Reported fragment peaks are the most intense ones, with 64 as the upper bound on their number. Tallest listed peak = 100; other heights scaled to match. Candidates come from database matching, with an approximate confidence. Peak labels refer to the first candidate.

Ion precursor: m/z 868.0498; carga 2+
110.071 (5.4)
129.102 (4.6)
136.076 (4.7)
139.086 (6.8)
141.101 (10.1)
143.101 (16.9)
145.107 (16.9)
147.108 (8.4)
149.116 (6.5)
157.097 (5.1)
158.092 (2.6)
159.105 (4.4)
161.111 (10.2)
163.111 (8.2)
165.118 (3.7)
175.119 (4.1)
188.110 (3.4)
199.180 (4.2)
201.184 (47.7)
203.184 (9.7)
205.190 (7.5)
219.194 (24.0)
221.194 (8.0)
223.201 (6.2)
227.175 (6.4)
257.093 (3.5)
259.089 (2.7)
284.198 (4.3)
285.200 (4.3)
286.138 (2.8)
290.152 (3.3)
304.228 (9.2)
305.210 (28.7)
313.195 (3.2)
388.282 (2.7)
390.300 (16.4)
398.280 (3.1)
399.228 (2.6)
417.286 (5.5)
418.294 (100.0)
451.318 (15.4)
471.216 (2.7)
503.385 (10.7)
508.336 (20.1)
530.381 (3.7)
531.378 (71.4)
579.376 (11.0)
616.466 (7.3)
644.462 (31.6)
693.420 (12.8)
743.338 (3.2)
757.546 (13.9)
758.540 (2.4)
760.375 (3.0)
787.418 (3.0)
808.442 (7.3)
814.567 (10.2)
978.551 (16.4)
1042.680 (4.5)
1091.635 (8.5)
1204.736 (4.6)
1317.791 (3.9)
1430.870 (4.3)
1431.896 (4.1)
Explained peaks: y1 +K(+304.21) 451.318, y2 +G 508.336, y3 +A 579.376, y4 +N 693.420, y5 +D 808.442, y7 +GL 978.551, y8 +L 1091.635, y9 +I 1204.736, y10 +L 1317.791, b1 +(+304.21)-I 418.294, b2 +L 531.378, b3 +I 644.462, b4 +L 757.546, b5 +G 814.567, b7 +LD 1042.680, a1 390.300, a2 503.385, a3 616.466, internal LI-CO 199.180, internal LI 227.175, internal ILG 284.198, internal GLD 286.138, cleaved tag 305.210
Assignment: (+304.21)-ILILGLDNAGK(+304.21), probability 90%; (+304.21)-LLLLGLDNAGK(+304.21), probability 10%
These differ only by I and L, which have the same mass.
PTMs: an iTRAQ 8-plex tag on the N-terminus and an iTRAQ 8-plex tag on K11
Formula: C65[13C]14H139N19[15N]2O21
Theoretical neutral mass: 1734.0865 Da
Share of listed intensity explained: 59%
Bond coverage: 10 of 10
Observed mass: 1734.085 Da
Residues the ladder does not order: none

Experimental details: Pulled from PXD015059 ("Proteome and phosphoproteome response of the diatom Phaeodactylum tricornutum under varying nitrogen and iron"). Organism: Phaeodactylum tricornutum. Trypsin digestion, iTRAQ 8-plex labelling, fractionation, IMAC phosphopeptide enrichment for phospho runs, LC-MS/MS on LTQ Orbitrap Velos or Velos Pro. Sample conditions: material: cells. Proteolysis was carried out with trypsin. The measurements were made on LTQ Orbitrap Velos.